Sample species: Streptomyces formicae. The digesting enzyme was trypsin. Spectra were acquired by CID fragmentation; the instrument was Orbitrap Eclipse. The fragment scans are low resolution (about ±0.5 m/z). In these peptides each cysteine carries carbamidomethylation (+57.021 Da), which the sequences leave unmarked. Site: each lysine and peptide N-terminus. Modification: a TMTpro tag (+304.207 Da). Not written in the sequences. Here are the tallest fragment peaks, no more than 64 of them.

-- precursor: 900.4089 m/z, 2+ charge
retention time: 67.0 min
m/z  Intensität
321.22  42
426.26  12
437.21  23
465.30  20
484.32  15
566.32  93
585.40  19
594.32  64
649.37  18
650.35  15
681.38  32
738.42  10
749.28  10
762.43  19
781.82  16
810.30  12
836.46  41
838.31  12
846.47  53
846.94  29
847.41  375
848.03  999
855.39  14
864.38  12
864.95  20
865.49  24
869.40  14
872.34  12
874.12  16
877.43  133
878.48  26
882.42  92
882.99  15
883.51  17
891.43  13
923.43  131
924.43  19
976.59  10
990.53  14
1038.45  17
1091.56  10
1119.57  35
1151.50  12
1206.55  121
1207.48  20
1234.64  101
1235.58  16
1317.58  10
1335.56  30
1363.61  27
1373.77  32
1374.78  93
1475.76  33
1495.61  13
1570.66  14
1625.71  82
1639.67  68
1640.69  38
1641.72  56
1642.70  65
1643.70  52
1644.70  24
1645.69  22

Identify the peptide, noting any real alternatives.
CEPADLEDEFDR (0.99)

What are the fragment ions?
437.21 [y3] | 465.30 [b1] | 566.32 [y4 or a2] | 594.32 [b2] | 681.38 [y5] | 762.43 [b4] | 877.43 [b5] | 878.48 [b5 isotope] | 923.43 [y7] | 924.43 [y7 isotope] | 990.53 [b6] | 1119.57 [b7] | 1206.55 [y10] | 1207.48 [y10 isotope] | 1234.64 [b8] | 1235.58 [b8 isotope] | 1335.56 [y11] | 1363.61 [b9] | 1625.71 [b11]

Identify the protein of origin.
Uncharacterized protein (KY5_1234, A0A291Q3R8), residues 137 to 148.

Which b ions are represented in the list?
b1, b2, b4, b5, b6, b7, b8, b9 and b11.